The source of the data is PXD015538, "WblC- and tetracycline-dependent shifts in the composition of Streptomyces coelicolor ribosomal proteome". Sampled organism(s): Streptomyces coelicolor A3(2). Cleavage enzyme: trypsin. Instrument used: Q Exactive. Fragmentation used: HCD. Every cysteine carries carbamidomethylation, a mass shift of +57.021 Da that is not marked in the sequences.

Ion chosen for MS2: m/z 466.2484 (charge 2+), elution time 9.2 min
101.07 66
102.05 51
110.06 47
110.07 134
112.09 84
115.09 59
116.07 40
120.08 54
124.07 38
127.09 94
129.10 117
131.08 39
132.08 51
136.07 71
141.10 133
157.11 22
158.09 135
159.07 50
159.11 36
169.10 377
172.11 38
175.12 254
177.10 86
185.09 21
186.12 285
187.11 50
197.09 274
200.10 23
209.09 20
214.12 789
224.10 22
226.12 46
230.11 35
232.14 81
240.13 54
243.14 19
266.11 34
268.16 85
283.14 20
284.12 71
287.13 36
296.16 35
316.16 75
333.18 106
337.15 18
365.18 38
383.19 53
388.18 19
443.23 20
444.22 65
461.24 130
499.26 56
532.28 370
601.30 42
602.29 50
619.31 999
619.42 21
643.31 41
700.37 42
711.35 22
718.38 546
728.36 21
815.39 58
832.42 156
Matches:
* VNVSAQTGR, almost certain, 99%
Formula: C37H66N14O14
Error: -6.5 ppm
Matched intensity: 77%
Bonds covered: 8 of 8
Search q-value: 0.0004
Protein match: GTPase Der (der, Q9EWW8)
Protein's organism: Streptomyces coelicolor
Neutral mass: 930.482 Da
Interpreted peaks: 175.12 = y1, 232.14 = y2, 333.18 = y3, 461.24 = y4, 532.28 = y5, 619.31 = y6, 718.38 = y7, 832.42 = y8, 214.12 = b2, 157.11 = y1-H2O, 158.09 = y1-NH3, 316.16 = y3-NH3, 443.23 = y4-H2O, 444.22 = y4-NH3, 601.30 = y6-H2O, 602.29 = y6-NH3, 815.39 = y8-NH3, 197.09 = b2-NH3, 296.16 = b3-NH3, 383.19 = b4-NH3, 186.12 = a2, 131.08 = SA-CO internal, 159.07 = SA internal, 159.11 = VS-CO internal, 169.10 = VS-H2O internal, 172.11 = AQ-CO internal, 187.11 = VS internal, 200.10 = AQ internal, 230.11 = QT internal, 287.13 = SAQ internal, 388.18 = SAQT internal, 101.07 = immonium Q, 112.09 = immonium R-NH3